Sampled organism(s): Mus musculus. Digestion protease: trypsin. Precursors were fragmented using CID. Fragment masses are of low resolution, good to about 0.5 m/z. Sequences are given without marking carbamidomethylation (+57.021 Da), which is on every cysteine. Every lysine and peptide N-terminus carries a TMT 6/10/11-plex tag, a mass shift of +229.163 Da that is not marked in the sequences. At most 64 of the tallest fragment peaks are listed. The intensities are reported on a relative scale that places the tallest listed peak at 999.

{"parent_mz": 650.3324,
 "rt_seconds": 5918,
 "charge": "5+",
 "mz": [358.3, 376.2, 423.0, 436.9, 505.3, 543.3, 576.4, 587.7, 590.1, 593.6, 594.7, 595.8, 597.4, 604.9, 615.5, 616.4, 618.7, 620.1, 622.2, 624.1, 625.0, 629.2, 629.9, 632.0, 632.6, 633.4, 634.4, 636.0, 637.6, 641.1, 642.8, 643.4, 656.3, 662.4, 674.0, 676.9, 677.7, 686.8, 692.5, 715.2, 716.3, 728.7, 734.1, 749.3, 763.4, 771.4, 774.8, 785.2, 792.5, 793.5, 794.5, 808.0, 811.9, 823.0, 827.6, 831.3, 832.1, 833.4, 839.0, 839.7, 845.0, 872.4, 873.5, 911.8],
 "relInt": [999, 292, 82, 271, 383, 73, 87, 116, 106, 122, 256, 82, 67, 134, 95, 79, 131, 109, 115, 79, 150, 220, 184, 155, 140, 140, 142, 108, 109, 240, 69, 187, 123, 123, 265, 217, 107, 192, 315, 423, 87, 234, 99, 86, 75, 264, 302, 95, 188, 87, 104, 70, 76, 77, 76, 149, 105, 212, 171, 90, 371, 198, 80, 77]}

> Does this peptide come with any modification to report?
No.

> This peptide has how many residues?
The peptide has 24 residues.

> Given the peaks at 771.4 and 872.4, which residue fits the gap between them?
The observed gap, 101.0, agrees with the residue mass of threonine (T), 101.0.

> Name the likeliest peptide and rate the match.
LTVIDTPGFGDQINNENCWEPIEK - 0.99

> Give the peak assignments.
358.3: y4++ or y1-H2O+, 715.2: y4+, 505.3: y2+, 774.8: y10++, 376.2: y1+, 771.4: b5+, 872.4: b6+, 656.3: b4+, 716.3: y4+ M+1, 873.5: b6+ M+1, 543.3: b3+

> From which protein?
Neuronal-specific septin-3 (Septin3, Q9Z1S5), residues 121 to 144.

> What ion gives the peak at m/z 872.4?
At m/z 872.4 the ion is b6+, which denotes the first 6 residues (LTVIDT), charge 1+.

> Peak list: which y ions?
y1, y2, y4 and y10.